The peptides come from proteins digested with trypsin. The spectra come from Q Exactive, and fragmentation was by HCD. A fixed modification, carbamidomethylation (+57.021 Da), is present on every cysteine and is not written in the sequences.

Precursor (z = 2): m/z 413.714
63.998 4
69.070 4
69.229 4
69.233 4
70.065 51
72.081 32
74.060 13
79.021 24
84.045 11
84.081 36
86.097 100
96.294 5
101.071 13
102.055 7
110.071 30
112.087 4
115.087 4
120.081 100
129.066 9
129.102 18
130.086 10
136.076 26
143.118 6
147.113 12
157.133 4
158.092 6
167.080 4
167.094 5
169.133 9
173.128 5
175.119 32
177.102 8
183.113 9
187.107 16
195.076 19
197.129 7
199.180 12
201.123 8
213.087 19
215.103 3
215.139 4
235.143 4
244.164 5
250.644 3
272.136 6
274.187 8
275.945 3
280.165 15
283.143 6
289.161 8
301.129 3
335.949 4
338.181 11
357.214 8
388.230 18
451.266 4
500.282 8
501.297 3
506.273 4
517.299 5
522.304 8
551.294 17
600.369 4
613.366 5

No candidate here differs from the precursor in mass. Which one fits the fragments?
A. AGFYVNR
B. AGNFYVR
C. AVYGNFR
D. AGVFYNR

Answer: A, AGFYVNR.

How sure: very high, 99%
Peak assignments:
mz,ion
175.119,y(1)
289.161,y(2)
388.230,y(3)
551.294,y(4)
129.066,b(2)
158.092,y(1)-NH3
272.136,y(2)-NH3
101.071,a(2)
72.081,immonium V
112.087,immonium R-NH3
120.081,immonium F
136.076,immonium Y